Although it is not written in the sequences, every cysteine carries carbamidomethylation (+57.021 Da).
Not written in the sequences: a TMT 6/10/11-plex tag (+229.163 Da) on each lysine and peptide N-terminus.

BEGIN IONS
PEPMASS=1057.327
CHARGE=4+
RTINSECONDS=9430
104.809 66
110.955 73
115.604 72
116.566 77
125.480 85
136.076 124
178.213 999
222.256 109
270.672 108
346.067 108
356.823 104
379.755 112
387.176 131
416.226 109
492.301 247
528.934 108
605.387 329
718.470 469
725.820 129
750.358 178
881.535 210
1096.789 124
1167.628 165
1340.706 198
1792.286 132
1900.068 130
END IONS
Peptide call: VYLLYGNDLGLPPIDLDLDKEAHVILEGFEPSGR
Confidence in the match: 60%
Observed mass: 4225.279 Da
Fragment matches: Y immonium = 136.076, y4+ = 416.226, b2+ = 492.301, b3+ = 605.387, b4+ = 718.470, b5+ = 881.535, b8+ = 1167.628, y12+ = 1340.706

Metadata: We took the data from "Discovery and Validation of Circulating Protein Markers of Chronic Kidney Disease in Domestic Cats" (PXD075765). Sampled organism(s): Felis catus. Digest: trypsin. Acquired on Orbitrap Fusion Lumos.